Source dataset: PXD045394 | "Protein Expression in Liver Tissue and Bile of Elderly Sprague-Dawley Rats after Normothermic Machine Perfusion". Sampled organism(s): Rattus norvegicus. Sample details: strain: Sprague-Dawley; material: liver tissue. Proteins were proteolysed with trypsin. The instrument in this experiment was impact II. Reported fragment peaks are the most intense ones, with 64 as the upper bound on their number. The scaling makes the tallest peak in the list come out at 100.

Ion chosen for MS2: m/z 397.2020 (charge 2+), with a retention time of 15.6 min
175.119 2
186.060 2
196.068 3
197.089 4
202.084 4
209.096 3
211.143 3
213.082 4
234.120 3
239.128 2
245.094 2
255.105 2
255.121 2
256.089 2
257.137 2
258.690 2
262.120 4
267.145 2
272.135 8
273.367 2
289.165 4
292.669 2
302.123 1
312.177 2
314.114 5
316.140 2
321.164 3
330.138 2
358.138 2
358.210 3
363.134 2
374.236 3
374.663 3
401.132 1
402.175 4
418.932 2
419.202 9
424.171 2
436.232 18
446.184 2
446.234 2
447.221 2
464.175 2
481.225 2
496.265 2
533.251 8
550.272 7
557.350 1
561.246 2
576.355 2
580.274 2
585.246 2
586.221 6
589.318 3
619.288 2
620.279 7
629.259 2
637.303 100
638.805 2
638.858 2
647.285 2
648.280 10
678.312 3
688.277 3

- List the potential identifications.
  {"GVSNFNR": "secure, 99%"}

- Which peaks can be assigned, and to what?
  175.119: y1, 289.165: y2, 436.232: y3, 550.272: y4, 637.303: y5, 619.288: b6, 272.135: y2-NH3, 419.202: y3-NH3, 533.251: y4-NH3, 620.279: y5-NH3, 202.084: int SN, 262.120: int NF

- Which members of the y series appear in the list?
  y1, y2, y3, y4 and y5.

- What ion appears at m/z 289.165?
  m/z 289.165 is assigned as y2, that is, the last 2 residues (NR), charge 1+.

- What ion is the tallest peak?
  mz=637.303; ion=y5; description=the last 5 residues (SNFNR), charge 1+

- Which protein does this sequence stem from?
  Aldo-keto reductase family 1 member C21 (Akr1c21, Q6AYQ2), residues 164 to 170 (not unique: other genes encoding it, 9).